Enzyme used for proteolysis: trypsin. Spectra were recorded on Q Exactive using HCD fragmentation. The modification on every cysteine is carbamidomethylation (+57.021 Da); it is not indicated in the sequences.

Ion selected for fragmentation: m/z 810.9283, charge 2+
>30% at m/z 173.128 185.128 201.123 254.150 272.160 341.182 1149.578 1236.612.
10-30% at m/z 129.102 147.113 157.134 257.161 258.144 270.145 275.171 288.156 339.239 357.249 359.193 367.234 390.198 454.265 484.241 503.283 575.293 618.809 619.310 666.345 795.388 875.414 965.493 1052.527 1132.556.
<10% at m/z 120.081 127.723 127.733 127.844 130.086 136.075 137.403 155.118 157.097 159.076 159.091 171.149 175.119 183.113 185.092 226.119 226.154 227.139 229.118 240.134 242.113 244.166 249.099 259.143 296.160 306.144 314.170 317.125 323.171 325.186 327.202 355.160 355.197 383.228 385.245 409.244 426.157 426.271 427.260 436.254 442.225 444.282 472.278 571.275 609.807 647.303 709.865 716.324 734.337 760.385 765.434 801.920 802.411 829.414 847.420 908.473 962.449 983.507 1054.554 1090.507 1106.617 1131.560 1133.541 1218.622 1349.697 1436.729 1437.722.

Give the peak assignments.
129.102 = y1-18; 130.086 = y1-17; 136.075 = imm. Y; 147.113 = y1; 157.097 = SP-28 internal; 157.134 = a2; 159.076 = AS internal; 173.128 = SI-28 internal; 183.113 = SI-18 internal; 185.092 = SP internal; 185.128 = b2; 201.123 = SI internal; 229.118 = LD internal; 242.113 = PSG internal; 244.166 = a3; 254.150 = b3-18; 257.161 = y2-18; 258.144 = y2-17; 270.145 = SIS-18 internal; 272.160 = b3; 275.171 = y2; 288.156 = SIS internal; 355.197 = PSGL internal; 357.249 = a4; 359.193 = ASIS internal; 367.234 = b4-18; 385.245 = b4; 390.198 = y3; 444.282 = a5; 454.265 = b5-18; 472.278 = b5; 484.241 = PSGLE internal; 503.283 = y4; 575.293 = y10^2; 609.807 = y11-18^2; 618.809 = y11^2; 619.310 = y11^2 iso1; 647.303 = PSGLEY internal; 666.345 = y5; 709.865 = y13-18^2; 795.388 = y6; 801.920 = precursor-18^2; 802.411 = precursor-17^2; 908.473 = y7; 965.493 = y8; 1052.527 = y9; 1131.560 = y10-18; 1132.556 = y10-17; 1149.578 = y10; 1236.612 = y11; 1349.697 = y12; 1436.729 = y13; 1437.722 = y13 iso1

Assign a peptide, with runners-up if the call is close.
1) LASISPSGLEYLDQK: high

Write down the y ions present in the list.
y1, y2, y3, y4, y5, y6, y7, y8, y9, y10, y11, y12 and y13.

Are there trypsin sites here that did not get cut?
No, none.

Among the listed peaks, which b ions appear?
b2, b3, b4 and b5.